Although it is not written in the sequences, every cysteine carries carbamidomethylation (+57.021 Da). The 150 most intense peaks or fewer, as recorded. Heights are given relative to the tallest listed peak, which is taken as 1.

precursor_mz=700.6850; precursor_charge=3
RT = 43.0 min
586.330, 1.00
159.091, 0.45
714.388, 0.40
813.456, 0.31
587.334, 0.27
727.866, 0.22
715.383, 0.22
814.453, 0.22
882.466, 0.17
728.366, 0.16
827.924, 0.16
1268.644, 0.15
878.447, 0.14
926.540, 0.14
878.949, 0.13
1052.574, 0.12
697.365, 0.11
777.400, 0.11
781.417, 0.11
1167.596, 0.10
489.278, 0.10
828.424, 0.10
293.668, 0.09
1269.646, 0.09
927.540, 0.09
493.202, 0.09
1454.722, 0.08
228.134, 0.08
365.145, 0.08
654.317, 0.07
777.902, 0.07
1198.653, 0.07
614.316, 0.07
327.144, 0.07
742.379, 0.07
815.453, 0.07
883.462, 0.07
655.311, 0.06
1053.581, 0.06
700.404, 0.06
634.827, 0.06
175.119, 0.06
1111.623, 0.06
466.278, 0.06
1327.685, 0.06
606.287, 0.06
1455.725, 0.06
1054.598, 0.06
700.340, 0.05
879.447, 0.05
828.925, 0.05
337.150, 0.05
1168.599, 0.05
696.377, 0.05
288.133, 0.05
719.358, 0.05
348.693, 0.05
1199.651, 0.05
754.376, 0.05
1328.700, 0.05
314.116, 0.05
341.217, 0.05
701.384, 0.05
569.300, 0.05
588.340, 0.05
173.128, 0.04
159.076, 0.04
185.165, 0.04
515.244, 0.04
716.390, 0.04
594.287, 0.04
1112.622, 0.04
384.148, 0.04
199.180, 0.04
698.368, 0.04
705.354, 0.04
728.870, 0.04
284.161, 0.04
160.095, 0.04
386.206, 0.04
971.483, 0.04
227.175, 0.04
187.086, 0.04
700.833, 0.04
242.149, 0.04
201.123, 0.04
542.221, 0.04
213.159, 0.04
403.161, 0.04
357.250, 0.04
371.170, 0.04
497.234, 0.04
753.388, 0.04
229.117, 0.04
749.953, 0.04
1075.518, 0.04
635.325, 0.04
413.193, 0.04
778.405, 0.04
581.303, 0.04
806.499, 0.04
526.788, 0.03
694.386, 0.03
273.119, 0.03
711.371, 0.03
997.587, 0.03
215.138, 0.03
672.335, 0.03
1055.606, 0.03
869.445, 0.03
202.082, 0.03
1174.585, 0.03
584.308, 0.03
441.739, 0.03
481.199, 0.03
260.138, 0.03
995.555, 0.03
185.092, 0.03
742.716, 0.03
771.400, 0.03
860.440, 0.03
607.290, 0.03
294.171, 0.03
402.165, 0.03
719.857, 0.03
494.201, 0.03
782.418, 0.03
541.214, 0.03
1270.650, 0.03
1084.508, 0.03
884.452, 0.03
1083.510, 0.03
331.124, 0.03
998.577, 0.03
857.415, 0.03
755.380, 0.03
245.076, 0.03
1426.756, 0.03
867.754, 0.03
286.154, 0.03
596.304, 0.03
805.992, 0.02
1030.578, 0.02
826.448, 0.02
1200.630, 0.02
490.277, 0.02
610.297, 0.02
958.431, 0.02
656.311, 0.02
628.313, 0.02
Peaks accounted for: 466.278 [y3], 581.303 [y4], 694.386 [y5], 781.417 [y6], 882.466 [y7], 441.739 [y7++], 995.555 [y8], 1052.574 [y9], 526.788 [y9++], 1167.596 [y10], 584.308 [y10++], 1268.644 [y11], 634.827 [y11++], 1454.722 [y12], 727.866 [y12++], 777.400 [y13++], 827.924 [y14++], 878.447 [y15++], 971.483 [y16++], 159.076 [b2], 489.278 [y8-H2O++], 719.358 [y12-NH3++], 869.445 [y15-H2O++], 327.144 [b3-H2O], 628.313 [b6-H2O], 403.161 [int. WTD], 159.091 [immonium W], 160.095 [immonium W isotope], 635.325 [y11++ isotope], 719.857 [y12-NH3++ isotope], 728.366 [y12++ isotope], 728.870 [y12++ 2nd isotope], 777.902 [y13++ isotope], 778.405 [y13++ 2nd isotope], 782.418 [y6 isotope], 828.424 [y14++ isotope], 828.925 [y14++ 2nd isotope], 878.949 [y15++ isotope], 879.447 [y15++ 2nd isotope], 883.462 [y7 isotope], 1053.581 [y9 isotope], 1168.599 [y10 isotope], 1269.646 [y11 isotope], 1270.650 [y11 2nd isotope], 1455.725 [y12 isotope]
What it could be: {"GTWTTVWTDGLTSLDRYK": "secure"}
Molecular formula: C95H142N24O30 | Monoisotopic mass: 2099.0324 Da | Mass error: +0.4 ppm | Backbone bonds with an ion: 14 of 17 | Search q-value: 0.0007 | Measured neutral mass: 2099.033 Da | Termini: one end was not made by the enzyme

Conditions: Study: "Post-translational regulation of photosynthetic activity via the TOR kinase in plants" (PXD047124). Organism of origin: Nicotiana benthamiana. The peptides result from digestion with trypsin. Instrument: Q Exactive, HCD.